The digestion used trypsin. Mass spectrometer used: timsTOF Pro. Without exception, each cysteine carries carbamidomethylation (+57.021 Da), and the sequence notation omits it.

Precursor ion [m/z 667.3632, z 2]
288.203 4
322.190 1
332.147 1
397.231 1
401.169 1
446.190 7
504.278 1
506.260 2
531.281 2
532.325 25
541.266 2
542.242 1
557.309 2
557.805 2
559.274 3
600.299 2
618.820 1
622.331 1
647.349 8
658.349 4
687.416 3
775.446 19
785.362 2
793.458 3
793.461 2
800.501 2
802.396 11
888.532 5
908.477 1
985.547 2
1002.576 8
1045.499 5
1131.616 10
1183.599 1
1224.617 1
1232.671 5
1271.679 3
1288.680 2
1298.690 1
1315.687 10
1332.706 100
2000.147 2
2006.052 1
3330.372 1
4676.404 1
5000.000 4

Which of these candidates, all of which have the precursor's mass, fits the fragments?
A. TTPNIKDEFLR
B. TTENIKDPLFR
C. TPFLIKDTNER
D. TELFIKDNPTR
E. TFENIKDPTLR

Candidate B.

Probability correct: 99%
Marked peaks: 532.325 = y4; 775.446 = y6; 802.396 = b7; 1131.616 = y9; 1002.576 = y8; 647.349 = y5; 446.190 = b4; 1232.671 = y10; 888.532 = y7; 658.349 = p-H2O^2+; 559.274 = b5; 557.805 = y9-NH3^2+; 541.266 = b5-H2O; 557.309 = y9-H2O^2+; 785.362 = b7-NH3; 985.547 = y8-NH3; 531.281 = a5; 322.190 = y2; 542.242 = b5-NH3; 332.147 = b3